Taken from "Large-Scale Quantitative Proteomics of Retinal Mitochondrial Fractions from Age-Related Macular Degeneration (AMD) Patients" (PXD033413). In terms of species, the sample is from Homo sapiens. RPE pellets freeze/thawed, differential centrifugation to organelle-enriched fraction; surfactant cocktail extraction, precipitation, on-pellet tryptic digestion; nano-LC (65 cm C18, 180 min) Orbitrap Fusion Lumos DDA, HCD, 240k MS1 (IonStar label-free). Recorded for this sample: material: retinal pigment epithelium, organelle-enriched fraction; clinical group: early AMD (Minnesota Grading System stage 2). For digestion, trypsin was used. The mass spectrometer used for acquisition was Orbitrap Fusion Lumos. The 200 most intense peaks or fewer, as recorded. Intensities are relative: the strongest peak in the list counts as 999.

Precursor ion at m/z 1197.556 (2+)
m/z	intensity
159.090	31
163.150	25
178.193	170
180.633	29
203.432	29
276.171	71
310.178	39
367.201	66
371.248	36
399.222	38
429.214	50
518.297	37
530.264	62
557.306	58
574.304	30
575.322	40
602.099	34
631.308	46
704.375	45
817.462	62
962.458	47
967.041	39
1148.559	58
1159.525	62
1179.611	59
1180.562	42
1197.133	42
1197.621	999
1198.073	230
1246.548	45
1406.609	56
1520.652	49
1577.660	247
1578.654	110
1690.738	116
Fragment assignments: 1577.66 is y14 | 1690.74 is y15 | 1578.65 is y14 isotope | 276.17 is b2 | 367.20 is y3 | 817.46 is b6 | 1159.53 is y10 | 530.26 is y4 | 1148.56 is b9 | 557.31 is int KLEW | 1406.61 is y12 | 429.21 is int LEW | 1520.65 is y13 | 631.31 is y5 | 704.38 is b5 | 1246.55 is y11 | 310.18 is y2 | 518.30 is b4 | 371.25 is b3-H2O | 159.09 is imm W
Peptide matches:
1. FKLEWLGNC[Carbamidomethyl]SGLNDETYGYK, probability 0.99
Calculated mass: 2393.0998 Da
Intensity explained: 42%
From protein: Sodium/potassium-transporting ATPase subunit beta-1 (ATP1B1, P05026)
Protein positions: 151-170
Taxon: Homo sapiens
Precursor neutral mass: 2393.097 Da
Stretches of unproven order: F1-K2, L3-E4, G11-E15, Y19-K20